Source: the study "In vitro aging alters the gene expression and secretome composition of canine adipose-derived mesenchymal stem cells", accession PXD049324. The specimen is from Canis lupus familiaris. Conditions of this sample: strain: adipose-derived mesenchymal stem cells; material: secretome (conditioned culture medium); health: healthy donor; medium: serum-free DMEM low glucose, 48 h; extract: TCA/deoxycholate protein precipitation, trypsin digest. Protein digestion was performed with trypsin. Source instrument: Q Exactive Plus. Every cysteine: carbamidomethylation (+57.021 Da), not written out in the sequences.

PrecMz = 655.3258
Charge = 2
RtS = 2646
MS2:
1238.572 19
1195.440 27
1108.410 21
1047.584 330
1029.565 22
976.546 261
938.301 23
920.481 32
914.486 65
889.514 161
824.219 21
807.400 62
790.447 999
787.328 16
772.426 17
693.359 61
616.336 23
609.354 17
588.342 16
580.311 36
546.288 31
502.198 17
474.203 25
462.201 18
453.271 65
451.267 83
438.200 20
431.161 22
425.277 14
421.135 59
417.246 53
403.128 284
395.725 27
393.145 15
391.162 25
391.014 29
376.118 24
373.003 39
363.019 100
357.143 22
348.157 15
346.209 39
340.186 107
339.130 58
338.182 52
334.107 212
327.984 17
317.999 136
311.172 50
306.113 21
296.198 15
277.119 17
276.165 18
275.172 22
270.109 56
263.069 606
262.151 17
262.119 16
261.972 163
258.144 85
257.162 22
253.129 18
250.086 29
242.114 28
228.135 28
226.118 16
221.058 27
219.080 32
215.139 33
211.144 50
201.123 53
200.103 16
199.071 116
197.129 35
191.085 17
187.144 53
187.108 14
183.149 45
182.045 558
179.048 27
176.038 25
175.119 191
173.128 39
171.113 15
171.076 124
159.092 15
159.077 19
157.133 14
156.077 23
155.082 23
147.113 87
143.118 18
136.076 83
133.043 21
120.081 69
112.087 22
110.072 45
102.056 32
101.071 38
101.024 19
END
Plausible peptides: {"DM[Oxidation]ASVPLELYR": "99%"}
Chemical formula: C57H92N14O19S
Monoisotopic mass: 1308.6384 Da
Error: -1.0 ppm
Cleavages seen: 8 of 10
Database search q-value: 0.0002
Protein's organism: Canis lupus
Measured neutral mass: 1308.637 Da
Annotated peaks: Imm-E 102.06; Imm-R-NH3 112.09; Imm-Y 136.08; int AS 159.08; y1 175.12; int PL-CO 183.15; int SV 187.11; int M[Oxidation]A-CO 191.09; int VP 197.13; b2-CH4SO 199.07; int PL 211.14; int M[Oxidation]A 219.08; int ASV 258.14; b2 263.07; b3-CH4SO 270.11; a3 306.11; b3 334.11; y2 338.18; int PLE 340.19; b4-CH4SO 357.14; a4 393.15; y6^2+ 395.73; b4-H2O 403.13; b4 421.14; y3 451.27; int PLEL 453.27; b5-H2O 502.20; y4 580.31; int PLELY 616.34; y6 790.45; y7 889.51; y8 976.55; y9-H2O 1029.57; y9 1047.58